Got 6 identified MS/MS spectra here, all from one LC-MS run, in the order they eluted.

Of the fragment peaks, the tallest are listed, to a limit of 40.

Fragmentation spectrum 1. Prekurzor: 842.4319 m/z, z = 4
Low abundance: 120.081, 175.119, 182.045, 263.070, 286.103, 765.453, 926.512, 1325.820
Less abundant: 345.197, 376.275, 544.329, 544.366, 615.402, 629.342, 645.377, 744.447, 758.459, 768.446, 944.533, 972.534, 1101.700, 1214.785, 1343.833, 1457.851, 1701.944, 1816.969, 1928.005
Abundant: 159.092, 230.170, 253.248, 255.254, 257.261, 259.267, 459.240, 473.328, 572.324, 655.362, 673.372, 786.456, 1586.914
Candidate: (+229.16)-DNLTLWTSDM(+15.99)QDDGADEIK(+229.16)EAAPK(+229.16)
Reliability: almost certain
Modifications: a TMT 6/10/11-plex tag on the N-terminus, oxidation on M10, a TMT 6/10/11-plex tag on K19 and a TMT 6/10/11-plex tag on K24
Theoretical neutral mass: 3365.6906 Da
Bond coverage: 18 of 23
Peak identities:
| m/z | ion |
|---|---|
| 159.092 | imm(W) |
| 230.170 | intact tag |
| 263.070 | int. DM(+15.99) |
| 345.197 | b1 |
| 376.275 | y1 |
| 459.240 | b2 |
| 473.328 | y2 |
| 544.329 | a3 |
| 544.366 | y3 |
| 572.324 | b3 |
| 615.402 | y4 |
| 645.377 | a4 |
| 655.362 | b4-H2O |
| 673.372 | b4 |
| 744.447 | y5 |
| 758.459 | a5 |
| 765.453 | y10++ |
| 768.446 | b5-H2O |
| 786.456 | b5 |
| 972.534 | b6 |
| 1101.700 | y6 |
| 1214.785 | y7 |
| 1325.820 | y8-H2O |
| 1343.833 | y8 |
| 1586.914 | y11 |
| 1701.944 | y12 |
| 1816.969 | y13 |
| 1928.005 | y14-NH3 |

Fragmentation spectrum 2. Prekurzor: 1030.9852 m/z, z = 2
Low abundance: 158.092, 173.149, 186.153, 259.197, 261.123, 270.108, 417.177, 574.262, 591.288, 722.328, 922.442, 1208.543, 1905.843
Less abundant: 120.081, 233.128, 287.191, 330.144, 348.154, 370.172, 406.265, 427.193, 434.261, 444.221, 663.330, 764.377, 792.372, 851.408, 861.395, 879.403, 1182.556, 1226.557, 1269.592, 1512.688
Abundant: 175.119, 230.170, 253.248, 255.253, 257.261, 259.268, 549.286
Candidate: (+229.16)-GFDNESPYSIMFGPDR
Reliability: almost certain
Modifications: a TMT 6/10/11-plex tag on the N-terminus
Theoretical neutral mass: 2059.9512 Da
Bond coverage: 12 of 15
Peak identities:
| m/z | ion |
|---|---|
| 120.081 | imm(F) |
| 158.092 | y1-NH3 |
| 175.119 | y1 |
| 230.170 | intact tag |
| 233.128 | int. PY-CO |
| 259.197 | a1 |
| 261.123 | int. PY |
| 270.108 | int. GPD |
| 287.191 | b1 |
| 330.144 | int. SPY-H2O |
| 348.154 | int. SPY |
| 370.172 | y3-NH3 |
| 406.265 | a2 |
| 417.177 | int. FGPD |
| 427.193 | y4-NH3 |
| 434.261 | b2 |
| 444.221 | y4 |
| 549.286 | b3 |
| 574.262 | y5-NH3 |
| 591.288 | y5 |
| 663.330 | b4 |
| 722.328 | y6 |
| 764.377 | a5 |
| 792.372 | b5 |
| 851.408 | a6 |
| 861.395 | b6-H2O |
| 879.403 | b6 |
| 922.442 | y8 |
| 1182.556 | y10 |
| 1208.543 | b9-H2O |
| 1226.557 | b9 |
| 1269.592 | y11 |
| 1512.688 | y13 |

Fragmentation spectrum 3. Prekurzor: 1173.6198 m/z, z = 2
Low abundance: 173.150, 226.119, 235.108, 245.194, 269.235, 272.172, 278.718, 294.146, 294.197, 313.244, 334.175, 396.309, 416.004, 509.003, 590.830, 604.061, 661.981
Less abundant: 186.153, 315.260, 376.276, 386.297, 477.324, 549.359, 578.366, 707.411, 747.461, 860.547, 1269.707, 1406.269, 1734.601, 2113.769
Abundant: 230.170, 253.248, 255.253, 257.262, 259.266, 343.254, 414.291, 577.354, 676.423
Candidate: (+229.16)-LAYVAIDFEQEMETTK(+229.16)
Reliability: almost certain
Modifications: a TMT 6/10/11-plex tag on the N-terminus and a TMT 6/10/11-plex tag on K16
Theoretical neutral mass: 2345.2230 Da
Bond coverage: 10 of 15
Peak identities:
| m/z | ion |
|---|---|
| 230.170 | intact tag |
| 235.108 | int. AY |
| 315.260 | a1 |
| 334.175 | int. AYV |
| 343.254 | b1 |
| 376.276 | y1 |
| 386.297 | a2 |
| 414.291 | b2 |
| 477.324 | y2 |
| 549.359 | a3 |
| 577.354 | b3 |
| 578.366 | y3 |
| 676.423 | b4 |
| 707.411 | y4 |
| 747.461 | b5 |
| 860.547 | b6 |

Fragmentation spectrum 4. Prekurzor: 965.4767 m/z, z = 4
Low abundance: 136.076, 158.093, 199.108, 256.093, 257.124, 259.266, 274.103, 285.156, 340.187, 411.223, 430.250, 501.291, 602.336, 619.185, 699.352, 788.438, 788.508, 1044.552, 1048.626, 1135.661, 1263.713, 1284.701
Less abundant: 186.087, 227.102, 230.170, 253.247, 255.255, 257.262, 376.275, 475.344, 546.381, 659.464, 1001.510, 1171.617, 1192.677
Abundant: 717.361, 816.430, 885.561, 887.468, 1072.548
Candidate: [+229.1629]-AEATDVANAVLDGTDC[+45.9877]VMLSGESAAGSYPELAVK[+229.1629]
Reliability: highly likely
Peak identities:
| m/z | ion |
|---|---|
| 136.076 | imm(Y) |
| 158.093 | int. AN-CO |
| 186.087 | int. AN |
| 199.108 | int. PE-CO |
| 227.102 | int. PE |
| 230.170 | intact tag |
| 256.093 | int. DGT-H2O |
| 257.124 | int. ANA |
| 274.103 | int. DGT |
| 285.156 | int. VAN |
| 340.187 | int. PEL |
| 376.275 | y1 |
| 411.223 | int. PELA |
| 430.250 | b2 |
| 475.344 | y2 |
| 501.291 | b3 |
| 546.381 | y3 |
| 602.336 | b4 |
| 659.464 | y4 |
| 699.352 | b5-H2O |
| 717.361 | b5 |
| 788.438 | a6 |
| 788.508 | y5 |
| 816.430 | b6 |
| 885.561 | y6 |
| 887.468 | b7 |
| 1001.510 | b8 |
| 1044.552 | a9 |
| 1048.626 | y7 |
| 1072.548 | b9 |
| 1135.661 | y8 |
| 1171.617 | b10 |
| 1192.677 | y9 |
| 1263.713 | y10 |
| 1284.701 | b11 |

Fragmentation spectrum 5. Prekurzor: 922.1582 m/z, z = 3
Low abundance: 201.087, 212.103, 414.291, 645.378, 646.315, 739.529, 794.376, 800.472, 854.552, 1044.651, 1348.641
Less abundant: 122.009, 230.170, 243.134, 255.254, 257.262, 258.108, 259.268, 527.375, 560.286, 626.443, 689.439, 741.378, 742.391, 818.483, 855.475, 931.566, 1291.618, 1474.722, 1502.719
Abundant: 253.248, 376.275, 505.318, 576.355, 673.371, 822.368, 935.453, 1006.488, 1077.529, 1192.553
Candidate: [+229.1629]-ESNLC[+45.9877]LAADVGTAAELLEIAEK[+229.1629]
Reliability: highly likely
Peak identities:
| m/z | ion |
|---|---|
| 201.087 | int. AE |
| 230.170 | intact tag |
| 243.134 | int. EL |
| 258.108 | int. AAD |
| 376.275 | y1 |
| 505.318 | y2 |
| 560.286 | b3 |
| 576.355 | y3 |
| 645.378 | a4 |
| 673.371 | b4 |
| 689.439 | y4 |
| 794.376 | a5 |
| 800.472 | y5-H2O |
| 818.483 | y5 |
| 822.368 | b5 |
| 931.566 | y6 |
| 935.453 | b6 |
| 1006.488 | b7 |
| 1044.651 | y7 |
| 1077.529 | b8 |
| 1192.553 | b9 |
| 1291.618 | b10 |
| 1348.641 | b11 |
| 1502.719 | b13-H2O |

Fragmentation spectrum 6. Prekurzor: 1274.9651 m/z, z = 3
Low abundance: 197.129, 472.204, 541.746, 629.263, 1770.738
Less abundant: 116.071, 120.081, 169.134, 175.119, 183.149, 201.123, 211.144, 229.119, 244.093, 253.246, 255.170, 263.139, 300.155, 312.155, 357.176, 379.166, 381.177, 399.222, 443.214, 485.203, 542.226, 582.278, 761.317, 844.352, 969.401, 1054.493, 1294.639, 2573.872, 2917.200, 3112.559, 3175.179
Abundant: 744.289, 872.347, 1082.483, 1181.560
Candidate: [+229.1629]-C[+45.9877]YSDQPLVIQGAGAGNDTTAAGVLADIVDIQDLFP
Reliability: highly likely
Peak identities:
| m/z | ion |
|---|---|
| 116.071 | y1 |
| 120.081 | imm(F) |
| 183.149 | int. PL-CO |
| 201.123 | int. DI-CO |
| 211.144 | int. PL |
| 229.119 | int. DI |
| 244.093 | int. DQ |
| 263.139 | y2 |
| 300.155 | int. LAD |
| 357.176 | int. DIQ |
| 379.166 | b1 |
| 399.222 | int. VLAD |
| 443.214 | int. DIVD |
| 472.204 | int. DIQD |
| 542.226 | b2 |
| 629.263 | b3 |
| 744.289 | b4 |
| 844.352 | a5 |
| 872.347 | b5 |
| 969.401 | b6 |
| 1054.493 | a7 |
| 1082.483 | b7 |
| 1181.560 | b8 |
| 1294.639 | b9 |

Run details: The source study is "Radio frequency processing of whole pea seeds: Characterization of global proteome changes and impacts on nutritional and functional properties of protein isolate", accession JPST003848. Organism: Lathyrus oleraceus subsp. oleraceus. Sample details: material: seed protein isolate. Peptides were generated by digestion with trypsin. Acquired on Q Exactive.